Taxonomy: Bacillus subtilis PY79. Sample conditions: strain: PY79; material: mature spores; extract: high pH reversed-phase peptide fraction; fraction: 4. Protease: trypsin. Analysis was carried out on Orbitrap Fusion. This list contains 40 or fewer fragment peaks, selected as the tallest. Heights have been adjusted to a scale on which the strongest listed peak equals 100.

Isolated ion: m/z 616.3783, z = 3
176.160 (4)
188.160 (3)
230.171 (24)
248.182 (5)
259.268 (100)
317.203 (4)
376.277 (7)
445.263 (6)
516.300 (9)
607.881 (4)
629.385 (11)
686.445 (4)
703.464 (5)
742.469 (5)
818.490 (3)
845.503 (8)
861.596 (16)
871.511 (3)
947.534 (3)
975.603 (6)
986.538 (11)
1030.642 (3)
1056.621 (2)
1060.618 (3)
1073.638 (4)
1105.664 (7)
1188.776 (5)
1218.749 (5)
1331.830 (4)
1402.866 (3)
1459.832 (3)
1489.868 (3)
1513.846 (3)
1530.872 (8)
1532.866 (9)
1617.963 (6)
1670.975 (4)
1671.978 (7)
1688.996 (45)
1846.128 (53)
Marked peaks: y1 +K(tmt) at 376.277 | y3 +QK(tmt) at 861.596 | y5 +EN(deam) at 1105.664 | y6 +I at 1218.749 | y7 +L at 1331.830 | y8 +A at 1402.866 | b1 +(tmt)-S at 317.203 | b2 +Q at 445.263 | b3 +A at 516.300 | b4 +L at 629.385 | b5 +I at 742.469 | b6 +E at 871.511 | b7 +N(deam) at 986.538 | intact tag at 230.171
Suggested sequence: (tmt)-SQALIEN(deam)QK(tmt)K(tmt)
Reliability: 0.99
Calculated monoisotopic mass: 1846.1132 Da
Matched intensity: 27%
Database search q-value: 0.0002
Protein: Spore coat protein W (cotW, Q08310)
Protein positions: 61-70
Organism: Bacillus subtilis
Stretches of unproven order: Q8-K9